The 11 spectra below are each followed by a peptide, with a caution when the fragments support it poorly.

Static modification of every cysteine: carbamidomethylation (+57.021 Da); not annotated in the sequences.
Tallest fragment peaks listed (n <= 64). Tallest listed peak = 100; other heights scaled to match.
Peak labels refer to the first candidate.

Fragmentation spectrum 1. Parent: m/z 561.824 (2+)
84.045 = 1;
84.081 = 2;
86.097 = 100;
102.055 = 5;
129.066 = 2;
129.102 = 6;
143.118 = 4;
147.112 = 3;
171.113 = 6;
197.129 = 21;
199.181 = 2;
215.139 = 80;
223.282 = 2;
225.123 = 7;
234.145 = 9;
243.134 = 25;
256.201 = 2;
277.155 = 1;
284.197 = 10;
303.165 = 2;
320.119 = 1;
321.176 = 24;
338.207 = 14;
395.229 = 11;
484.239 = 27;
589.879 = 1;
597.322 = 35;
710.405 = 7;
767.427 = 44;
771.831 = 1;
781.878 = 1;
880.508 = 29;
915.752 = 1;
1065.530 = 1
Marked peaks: y1 +K at 147.112; y2 +S at 234.145; y3 +S at 321.176; y4 +Y at 484.239; y5 +I at 597.322; y6 +I at 710.405; y7 +G at 767.427; y8 +L at 880.508; b2 +EI at 243.134; y1-H2O at 129.102; y3-H2O at 303.165; b2-H2O at 225.123; b3-H2O at 338.207; b4-H2O at 395.229; a1 at 102.055; a2 at 215.139; internal LG-CO at 143.118; internal LG at 171.113; internal IY at 277.155; internal ILG at 284.197; Imm-E-H2O at 84.045; Imm-K-NH3 at 84.081; Imm-L/I at 86.097
Peptide candidates:
- EILGIIYSSK 0.99

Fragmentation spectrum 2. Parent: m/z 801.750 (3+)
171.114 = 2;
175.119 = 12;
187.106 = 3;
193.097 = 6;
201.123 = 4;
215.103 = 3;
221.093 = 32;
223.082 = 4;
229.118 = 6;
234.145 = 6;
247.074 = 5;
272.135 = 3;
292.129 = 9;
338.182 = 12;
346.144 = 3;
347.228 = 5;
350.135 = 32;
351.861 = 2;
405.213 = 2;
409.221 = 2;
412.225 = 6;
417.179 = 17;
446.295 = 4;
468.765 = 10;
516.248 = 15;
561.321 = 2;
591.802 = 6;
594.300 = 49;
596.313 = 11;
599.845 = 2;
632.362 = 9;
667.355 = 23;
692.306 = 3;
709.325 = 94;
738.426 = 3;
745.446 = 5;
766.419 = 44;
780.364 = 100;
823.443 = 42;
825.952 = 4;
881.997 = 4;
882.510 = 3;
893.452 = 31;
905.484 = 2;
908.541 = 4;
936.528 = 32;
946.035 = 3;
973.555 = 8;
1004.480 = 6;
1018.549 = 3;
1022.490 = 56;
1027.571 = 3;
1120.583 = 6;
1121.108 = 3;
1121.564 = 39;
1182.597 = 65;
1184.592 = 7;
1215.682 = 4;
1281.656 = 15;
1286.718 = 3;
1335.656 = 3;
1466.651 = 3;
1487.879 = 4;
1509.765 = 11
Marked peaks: y2 +SK at 234.145; y3 +L at 347.228; y4 +V at 446.295; y5 +D at 561.321; y6 +A at 632.362; y7 +I at 745.446; y9 +DL at 973.555; y11 +NK at 1215.682; y12 +A at 1286.718; y16++ at 881.997; y17++ +Q at 946.035; y18++ +Y at 1027.571; y20++ +GE at 1120.583; b2 +YG at 221.093; b3 +E at 350.135; y11-NH3++ at 599.845; y18-H2O++ at 1018.549; a2 at 193.097
Peptide candidates:
- YGEYQLYSLANKDLIADVLSK 0.90

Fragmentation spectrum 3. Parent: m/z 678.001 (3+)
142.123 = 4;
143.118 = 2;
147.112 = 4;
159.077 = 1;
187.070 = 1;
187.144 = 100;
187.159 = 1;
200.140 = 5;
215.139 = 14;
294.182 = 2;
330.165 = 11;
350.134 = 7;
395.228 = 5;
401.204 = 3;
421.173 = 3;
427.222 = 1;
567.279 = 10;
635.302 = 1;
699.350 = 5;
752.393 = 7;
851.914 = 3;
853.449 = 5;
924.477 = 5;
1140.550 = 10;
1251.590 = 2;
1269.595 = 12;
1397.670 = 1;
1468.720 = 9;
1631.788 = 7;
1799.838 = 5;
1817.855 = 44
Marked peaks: y1 +K at 147.112; y2 +F at 294.182; y3 +T at 395.228; y5 +GD at 567.279; y7 +GK at 752.393; y8 +T at 853.449; y8++ at 427.222; y9 +A at 924.477; y11 +SE at 1140.550; y12 +E at 1269.595; y13++ +K at 699.350; y14 +A at 1468.720; y15 +Y at 1631.788; y16++ +A at 851.914; y17 +D at 1817.855; b2 +TI at 215.139; b3 +D at 330.165; b4 +A at 401.204; b6 +YA at 635.302; y12-H2O at 1251.590; y17-H2O at 1799.838; a2 at 187.144; internal TG at 159.077; internal DA at 187.070; internal AK at 200.140; internal DAY at 350.134; internal DAYA at 421.173
Peptide candidates:
- TIDAYAKESEATGKGDTFK 0.99

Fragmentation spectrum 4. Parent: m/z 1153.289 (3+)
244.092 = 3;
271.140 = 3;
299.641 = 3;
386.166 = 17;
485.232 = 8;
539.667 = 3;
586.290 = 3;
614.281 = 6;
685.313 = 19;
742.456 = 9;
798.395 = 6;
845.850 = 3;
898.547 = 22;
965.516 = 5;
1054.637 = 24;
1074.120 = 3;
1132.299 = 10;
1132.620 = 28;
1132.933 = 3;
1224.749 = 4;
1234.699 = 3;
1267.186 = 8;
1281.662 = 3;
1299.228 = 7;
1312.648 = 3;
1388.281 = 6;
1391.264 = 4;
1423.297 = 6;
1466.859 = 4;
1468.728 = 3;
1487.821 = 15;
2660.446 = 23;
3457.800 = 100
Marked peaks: y8 at 742.456; y10 +GV at 898.547; y12 +GV at 1054.637; y14 +GI at 1224.749; y27 at 2660.446; b3 +AAQ at 271.140; b4 +D at 386.166; b5 +V at 485.232; b6 +E at 614.281; b7 +A at 685.313; b8 +I at 798.395; b13 at 1312.648; b14 +R at 1468.728; internal QD at 244.092
Peptide candidates:
- AAQDVEAIKAEADRAYLIGM[+15.9949]TGIGVGVAGIAIAAR 0.90

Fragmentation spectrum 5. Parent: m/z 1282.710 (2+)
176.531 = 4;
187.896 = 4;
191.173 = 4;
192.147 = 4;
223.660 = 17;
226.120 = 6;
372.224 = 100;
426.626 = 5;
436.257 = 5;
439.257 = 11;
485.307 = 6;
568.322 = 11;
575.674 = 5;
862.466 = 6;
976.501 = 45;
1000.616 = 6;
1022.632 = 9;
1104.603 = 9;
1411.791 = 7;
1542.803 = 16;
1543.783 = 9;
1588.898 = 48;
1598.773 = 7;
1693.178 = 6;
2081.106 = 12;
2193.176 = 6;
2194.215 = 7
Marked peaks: y4 at 372.224; y5 +I at 485.307; y10 at 1022.632; y15 at 1588.898; b5 at 568.322; b7 +FF at 862.466; b8 +N at 976.501; b13 at 1542.803; b19 at 2193.176; internal PQ at 226.120; internal PPQL at 436.257; internal PLVE at 439.257
Peptide candidates:
- FIGLHFFNPPQLMPLVEVIPGAK 0.90

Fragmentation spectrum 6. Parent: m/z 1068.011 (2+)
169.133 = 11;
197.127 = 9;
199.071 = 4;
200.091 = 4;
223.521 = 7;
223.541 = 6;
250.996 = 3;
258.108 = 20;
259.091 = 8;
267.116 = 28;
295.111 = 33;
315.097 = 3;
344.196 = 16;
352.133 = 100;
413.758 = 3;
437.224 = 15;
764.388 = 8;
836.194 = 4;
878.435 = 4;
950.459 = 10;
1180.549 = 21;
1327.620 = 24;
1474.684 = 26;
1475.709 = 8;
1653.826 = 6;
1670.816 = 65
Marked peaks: y8 at 950.459; y10 +TE at 1180.549; y11 +F at 1327.620; y12 +F at 1474.684; y14 +PV at 1670.816; b2 +YM at 295.111; b3 +G at 352.133; a2 at 267.116; internal PV-CO at 169.133; internal PV at 197.127; internal PVF at 344.196
Peptide candidates:
- YMGLPVFFTEWNSSETVK 0.90

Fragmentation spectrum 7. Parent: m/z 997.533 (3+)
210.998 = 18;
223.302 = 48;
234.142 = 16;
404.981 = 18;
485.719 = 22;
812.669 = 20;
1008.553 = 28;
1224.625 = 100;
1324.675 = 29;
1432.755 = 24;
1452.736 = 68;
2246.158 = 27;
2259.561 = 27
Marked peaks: y9 at 1008.553; y11 +SE at 1224.625; y13 +EV at 1452.736
Peptide candidates:
- KQVAGTNAEVDALLKEVSETLFSLTGNR 0.60
- anything else 0.40

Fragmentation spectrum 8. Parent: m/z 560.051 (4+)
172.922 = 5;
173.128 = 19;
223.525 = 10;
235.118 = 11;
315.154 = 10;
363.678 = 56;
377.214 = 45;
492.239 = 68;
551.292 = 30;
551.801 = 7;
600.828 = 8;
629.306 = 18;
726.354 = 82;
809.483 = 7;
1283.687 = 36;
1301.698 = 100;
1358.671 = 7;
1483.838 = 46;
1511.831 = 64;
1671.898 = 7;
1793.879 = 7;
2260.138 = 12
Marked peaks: y3 +TTR at 377.214; y4 +D at 492.239; y5 +H at 629.306; y5++ at 315.154; y6 +P at 726.354; y6++ at 363.678; b10++ at 551.292; b11++ +V at 600.828; b12 +T at 1301.698; b14 +PI at 1511.831; b12-H2O at 1283.687; a14 at 1483.838; internal PH at 235.118
Peptide candidates:
- AGFRIGRIDDVTPIPHDTTR 0.90

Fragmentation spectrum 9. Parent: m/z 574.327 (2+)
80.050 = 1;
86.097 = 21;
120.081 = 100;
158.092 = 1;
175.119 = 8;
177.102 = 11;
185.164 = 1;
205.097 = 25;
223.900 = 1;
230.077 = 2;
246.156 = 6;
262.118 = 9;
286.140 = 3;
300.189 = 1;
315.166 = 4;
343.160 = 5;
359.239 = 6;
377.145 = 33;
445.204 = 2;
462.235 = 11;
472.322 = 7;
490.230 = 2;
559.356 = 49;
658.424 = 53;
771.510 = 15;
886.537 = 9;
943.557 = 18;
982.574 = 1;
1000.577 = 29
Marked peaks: y1 +R at 175.119; y2 +A at 246.156; y3 +I at 359.239; y4 +L at 472.322; y5 +S at 559.356; y6 +V at 658.424; y7 +I at 771.510; y8 +D at 886.537; y9 +G at 943.557; y10 +G at 1000.577; b2 +FG at 205.097; b3 +G at 262.118; b4 +D at 377.145; b5 +I at 490.230; y1-NH3 at 158.092; y10-H2O at 982.574; a2 at 177.102; a5 at 462.235; internal GGD at 230.077; internal GDI at 286.140; internal GGDI at 343.160; Imm-L/I at 86.097; Imm-F at 120.081
Peptide candidates:
- FGGDIVSLIAR 0.99

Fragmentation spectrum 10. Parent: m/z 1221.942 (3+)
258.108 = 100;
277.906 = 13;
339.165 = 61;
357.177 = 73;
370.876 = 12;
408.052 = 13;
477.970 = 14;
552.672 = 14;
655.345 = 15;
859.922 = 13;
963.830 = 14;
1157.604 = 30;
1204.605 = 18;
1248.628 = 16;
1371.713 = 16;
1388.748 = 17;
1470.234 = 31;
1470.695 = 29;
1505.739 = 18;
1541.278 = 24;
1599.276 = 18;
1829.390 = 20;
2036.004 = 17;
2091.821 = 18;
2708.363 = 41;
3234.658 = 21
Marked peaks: y11 at 1157.604; y26 at 2708.363; b2 +EQ at 258.108; b3 +V at 357.177; b6 +INA at 655.345; b3-H2O at 339.165
Peptide candidates:
- EQVINAATEAACMILHVDDIVAAASPKQEGGTPTR 0.60
- anything else 0.40

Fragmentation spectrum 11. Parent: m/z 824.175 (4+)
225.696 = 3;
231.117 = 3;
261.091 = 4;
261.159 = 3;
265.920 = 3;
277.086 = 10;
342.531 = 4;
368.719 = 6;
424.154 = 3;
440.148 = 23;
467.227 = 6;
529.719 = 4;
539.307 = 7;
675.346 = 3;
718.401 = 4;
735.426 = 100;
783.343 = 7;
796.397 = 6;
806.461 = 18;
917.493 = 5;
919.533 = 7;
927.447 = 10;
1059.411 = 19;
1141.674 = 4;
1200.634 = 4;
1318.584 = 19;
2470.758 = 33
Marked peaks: y4 at 539.307; y6 +PV at 735.426; y7 +A at 806.461; b2 +ME at 261.091; b3 +Y at 424.154; b6 +LVM[+15.9949] at 783.343; y6-NH3 at 718.401; y12-NH3++ at 675.346; internal VM at 231.117; internal PGPTN at 467.227
Peptide candidates:
- MEYLVM[+15.9949]LPGPTNVPNRVMNAMLAPVINHR 0.55
- M[+15.9949]EYLVMLPGPTNVPNRVMNAMLAPVINHR 0.35
The site of the modification is ambiguous.

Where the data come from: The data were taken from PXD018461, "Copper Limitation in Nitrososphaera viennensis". Source organism: Nitrososphaera viennensis EN76. Proteolytic enzyme: trypsin. Data acquired on Q Exactive Plus. Fragment m/z values are singly charged equivalents where a charge could be assigned, and as recorded otherwise.